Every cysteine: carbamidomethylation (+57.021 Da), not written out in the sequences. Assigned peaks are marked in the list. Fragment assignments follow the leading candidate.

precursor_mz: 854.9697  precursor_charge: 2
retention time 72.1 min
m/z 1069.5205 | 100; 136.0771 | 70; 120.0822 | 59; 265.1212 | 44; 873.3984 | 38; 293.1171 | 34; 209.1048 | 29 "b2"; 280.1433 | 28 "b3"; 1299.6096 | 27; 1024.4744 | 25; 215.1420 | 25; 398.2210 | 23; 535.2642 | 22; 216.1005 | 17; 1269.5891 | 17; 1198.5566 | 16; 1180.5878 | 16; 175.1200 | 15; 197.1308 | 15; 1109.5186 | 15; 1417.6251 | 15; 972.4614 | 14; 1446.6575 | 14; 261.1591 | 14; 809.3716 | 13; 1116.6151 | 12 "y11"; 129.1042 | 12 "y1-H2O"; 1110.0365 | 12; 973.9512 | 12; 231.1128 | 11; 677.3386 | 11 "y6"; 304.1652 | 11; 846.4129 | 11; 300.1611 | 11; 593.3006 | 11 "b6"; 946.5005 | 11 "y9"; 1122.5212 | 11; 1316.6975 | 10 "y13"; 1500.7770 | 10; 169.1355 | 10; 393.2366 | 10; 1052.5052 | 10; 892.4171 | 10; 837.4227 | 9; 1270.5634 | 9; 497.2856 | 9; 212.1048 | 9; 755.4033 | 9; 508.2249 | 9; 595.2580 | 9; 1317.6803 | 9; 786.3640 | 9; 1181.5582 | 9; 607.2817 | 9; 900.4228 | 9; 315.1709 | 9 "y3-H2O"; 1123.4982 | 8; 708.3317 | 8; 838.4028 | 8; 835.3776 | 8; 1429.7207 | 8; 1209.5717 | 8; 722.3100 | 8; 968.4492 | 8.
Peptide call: AHALAEGLGVIACIGEK
Assignment confidence: 60%
Precursor neutral mass: 1707.925 Da

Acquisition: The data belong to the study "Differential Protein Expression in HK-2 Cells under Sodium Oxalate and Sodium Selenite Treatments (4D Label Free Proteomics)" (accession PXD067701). Source organism: Homo sapiens. Experimental condition: strain: HK-2; material: cells. The sample was digested using trypsin. Data were collected with HCD fragmentation on Q Exactive.